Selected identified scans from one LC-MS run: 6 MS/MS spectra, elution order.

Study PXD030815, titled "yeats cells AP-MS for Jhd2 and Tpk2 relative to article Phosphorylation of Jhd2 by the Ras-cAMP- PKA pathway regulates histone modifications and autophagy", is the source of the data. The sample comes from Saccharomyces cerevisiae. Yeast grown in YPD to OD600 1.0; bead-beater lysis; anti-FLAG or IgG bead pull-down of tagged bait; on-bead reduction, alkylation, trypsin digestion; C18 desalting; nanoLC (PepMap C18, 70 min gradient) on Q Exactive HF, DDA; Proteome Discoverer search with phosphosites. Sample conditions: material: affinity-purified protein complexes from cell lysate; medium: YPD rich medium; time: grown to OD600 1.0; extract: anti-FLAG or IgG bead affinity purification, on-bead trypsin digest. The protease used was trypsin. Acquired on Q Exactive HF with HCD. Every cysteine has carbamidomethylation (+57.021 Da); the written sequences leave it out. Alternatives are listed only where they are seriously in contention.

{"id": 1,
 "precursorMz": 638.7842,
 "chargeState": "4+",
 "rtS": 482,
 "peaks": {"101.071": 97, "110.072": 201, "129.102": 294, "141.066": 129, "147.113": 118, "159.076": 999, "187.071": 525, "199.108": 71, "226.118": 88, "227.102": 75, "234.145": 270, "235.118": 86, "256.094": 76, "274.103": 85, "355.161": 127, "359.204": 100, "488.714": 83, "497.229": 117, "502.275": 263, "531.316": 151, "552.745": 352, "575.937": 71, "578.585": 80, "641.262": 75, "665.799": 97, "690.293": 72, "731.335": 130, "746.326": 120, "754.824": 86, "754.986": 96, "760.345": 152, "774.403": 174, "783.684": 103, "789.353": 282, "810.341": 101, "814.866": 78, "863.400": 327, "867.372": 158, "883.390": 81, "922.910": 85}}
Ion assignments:
- 101.07: immonium Q
- 110.07: immonium H
- 129.10: y1-H2O
- 147.11: y1
- 159.08: a2
- 187.07: b2
- 199.11: PT internal
- 226.12: QP internal
- 234.15: y2
- 235.12: HP internal
- 256.09: b3-H2O
- 274.10: b3
- 502.28: y9²⁺
- 531.32: y5
- 575.94: y15³⁺
- 731.34: y19³⁺
- 760.35: y20³⁺
- 774.40: y7
- 789.35: y21³⁺
- 814.87: y14²⁺
- 863.40: y15²⁺
Ranked matches:
  DASSNSQHPHDEEDTKDQPTVSK - 0.90
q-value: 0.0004; Protein match: Abasic site processing protein YMR114C (YMR114C, Q04471); Protein positions: 30-52; Order not shown by the fragments: D1-A2, N5-H8, H10-D14, T15-K16, D17-Q18, P19-V21

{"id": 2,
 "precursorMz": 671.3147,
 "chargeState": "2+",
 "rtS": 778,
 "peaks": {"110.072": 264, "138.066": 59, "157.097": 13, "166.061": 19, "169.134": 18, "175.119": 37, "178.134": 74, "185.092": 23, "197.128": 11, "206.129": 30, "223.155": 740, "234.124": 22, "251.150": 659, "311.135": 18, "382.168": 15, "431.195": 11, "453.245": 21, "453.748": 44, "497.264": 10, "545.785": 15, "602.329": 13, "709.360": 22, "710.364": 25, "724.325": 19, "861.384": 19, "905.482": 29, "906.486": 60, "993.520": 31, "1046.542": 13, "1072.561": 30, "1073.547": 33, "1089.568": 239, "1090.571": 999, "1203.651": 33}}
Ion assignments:
- 110.07: immonium H
- 175.12: y1
- 311.14: b4
- 382.17: b5
- 431.20: y7²⁺
- 724.33: y6
- 861.38: y7
Ranked matches:
  (-17.03)-QAGAAVHSEGFER - 0.90
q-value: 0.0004; Protein match: tRNA (carboxymethyluridine(34)-5-O)-methyltransferase (TRM9, P49957); Protein positions: 257-269; Order not shown by the fragments: Q1-A4, S8-E12

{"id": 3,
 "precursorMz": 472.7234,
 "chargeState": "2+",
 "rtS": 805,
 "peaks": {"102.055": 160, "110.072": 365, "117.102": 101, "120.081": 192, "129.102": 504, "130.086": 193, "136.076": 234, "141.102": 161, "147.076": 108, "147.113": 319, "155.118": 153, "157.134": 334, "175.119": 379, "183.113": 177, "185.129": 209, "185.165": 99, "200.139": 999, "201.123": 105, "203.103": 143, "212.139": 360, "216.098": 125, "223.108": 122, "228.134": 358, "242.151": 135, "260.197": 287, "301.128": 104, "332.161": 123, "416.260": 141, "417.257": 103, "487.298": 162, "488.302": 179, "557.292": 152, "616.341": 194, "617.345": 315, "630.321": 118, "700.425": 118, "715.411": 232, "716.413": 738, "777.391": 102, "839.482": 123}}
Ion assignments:
- 129.10: y1-H2O
- 130.09: y1-NH3
- 136.08: immonium Y
- 147.08: a2
- 147.11: y1
- 260.20: y2
Ranked matches:
  SSTYMDLK - 0.90
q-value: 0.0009; Protein match: Ubiquitin carboxyl-terminal hydrolase 12 (UBP12, P39538); Protein positions: 585-592; Order not shown by the fragments: S1-D6

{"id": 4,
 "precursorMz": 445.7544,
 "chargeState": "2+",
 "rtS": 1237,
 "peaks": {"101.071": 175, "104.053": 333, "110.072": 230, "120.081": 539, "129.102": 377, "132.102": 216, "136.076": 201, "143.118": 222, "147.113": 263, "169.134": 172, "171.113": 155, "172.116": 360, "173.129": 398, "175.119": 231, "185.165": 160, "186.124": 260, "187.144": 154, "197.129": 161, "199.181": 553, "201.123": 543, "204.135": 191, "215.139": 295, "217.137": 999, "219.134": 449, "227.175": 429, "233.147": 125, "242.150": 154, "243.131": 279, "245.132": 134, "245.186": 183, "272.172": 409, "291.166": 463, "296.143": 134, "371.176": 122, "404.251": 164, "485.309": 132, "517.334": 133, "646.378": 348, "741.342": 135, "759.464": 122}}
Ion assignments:
- 104.05: immonium M
- 129.10: y1-H2O
- 147.11: y1
- 186.12: y2-H2O
- 204.14: y2
- 217.14: a2
- 245.13: b2
- 291.17: y3
- 404.25: y4
- 517.33: y5
- 646.38: y6
- 759.46: y7
Ranked matches:
  MIELISGK - 0.99
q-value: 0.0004; Protein match: DNA-directed RNA polymerase III subunit RPC2 (RET1, P22276); Protein positions: 958-965; Order not shown by the fragments: none

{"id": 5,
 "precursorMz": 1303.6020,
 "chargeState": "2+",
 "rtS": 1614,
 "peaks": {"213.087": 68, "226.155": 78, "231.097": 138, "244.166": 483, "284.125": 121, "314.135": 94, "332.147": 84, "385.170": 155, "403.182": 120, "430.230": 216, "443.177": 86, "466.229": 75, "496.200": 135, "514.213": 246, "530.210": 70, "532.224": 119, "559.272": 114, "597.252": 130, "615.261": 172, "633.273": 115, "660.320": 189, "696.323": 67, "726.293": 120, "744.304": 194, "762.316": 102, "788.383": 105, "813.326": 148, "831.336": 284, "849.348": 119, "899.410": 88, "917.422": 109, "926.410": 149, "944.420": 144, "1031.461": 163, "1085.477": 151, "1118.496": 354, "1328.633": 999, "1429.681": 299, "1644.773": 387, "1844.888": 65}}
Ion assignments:
- 213.09: TE-H2O internal
- 226.16: y2-H2O
- 231.10: TE internal
- 244.17: y2
- 284.13: b3-H2O
- 314.14: TET-H2O internal
- 332.15: TET internal
- 385.17: b4-H2O
- 403.18: b4
- 430.23: y4
- 514.21: b5-H2O
- 532.22: b5
- 559.27: y5
- 615.26: b6-H2O
- 633.27: b6
- 660.32: y6
- 744.30: b7-H2O
- 762.32: b7
- 788.38: y7
- 831.34: b8-H2O
- 849.35: b8
- 899.41: y8-H2O
- 917.42: y8
- 944.42: b9-H2O
- 1031.46: y9
- 1118.50: y10
- 1328.63: y12
- 1429.68: y13
- 1644.77: y15
- 1844.89: y17
Ranked matches:
  DSVTETESISQTPISNEQTEGEPK - 0.99
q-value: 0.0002; Protein match: Signal recognition particle subunit SRP68 (SRP68, P38687); Protein positions: 565-588; Order not shown by the fragments: D1-T4, S10-Q11, P13-I14, G21-E22, P23-K24

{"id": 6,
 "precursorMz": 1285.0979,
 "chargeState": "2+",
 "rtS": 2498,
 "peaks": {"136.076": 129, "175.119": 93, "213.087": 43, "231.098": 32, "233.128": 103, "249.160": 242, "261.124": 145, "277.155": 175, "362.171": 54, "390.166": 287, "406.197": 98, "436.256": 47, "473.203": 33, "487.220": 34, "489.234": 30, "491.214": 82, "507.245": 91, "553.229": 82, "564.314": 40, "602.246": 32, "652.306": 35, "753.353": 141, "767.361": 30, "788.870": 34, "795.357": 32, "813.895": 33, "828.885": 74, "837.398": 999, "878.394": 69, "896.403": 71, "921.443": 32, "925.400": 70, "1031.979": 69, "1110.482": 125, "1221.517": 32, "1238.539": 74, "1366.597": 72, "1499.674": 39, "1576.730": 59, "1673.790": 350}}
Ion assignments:
- 136.08: immonium Y
- 175.12: y1
- 213.09: ET-H2O internal
- 231.10: ET internal
- 233.13: PY-CO internal
- 249.16: a2
- 261.12: PY internal
- 277.16: b2
- 362.17: TPY internal
- 390.17: PYE internal
- 406.20: b3
- 436.26: PPIQ internal
- 487.22: PYEP internal
- 489.23: b4-H2O
- 491.21: ETPY internal
- 507.25: b4
- 564.31: PPIQQ internal
- 652.31: y5
- 753.35: y6
- 767.36: b6
- 788.87: y14²⁺
- 828.89: y15-NH3²⁺
- 837.40: y15²⁺
- 878.39: b7-H2O
- 896.40: b7
- 925.40: y8
- 1031.98: y18²⁺
- 1110.48: y10
- 1221.52: y11-NH3
- 1238.54: y11
- 1366.60: y12
- 1576.73: y14
- 1673.79: y15
Ranked matches:
  YIETPYEPPIQQGQGDTSQFDR - 0.99
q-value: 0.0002; Protein match: cAMP-dependent protein kinase type 3 (TPK3, P05986); Protein positions: 354-375; Order not shown by the fragments: Y1-I2, P5-Y6, P9-I10, G13-Q14, G15-D16, S18-D21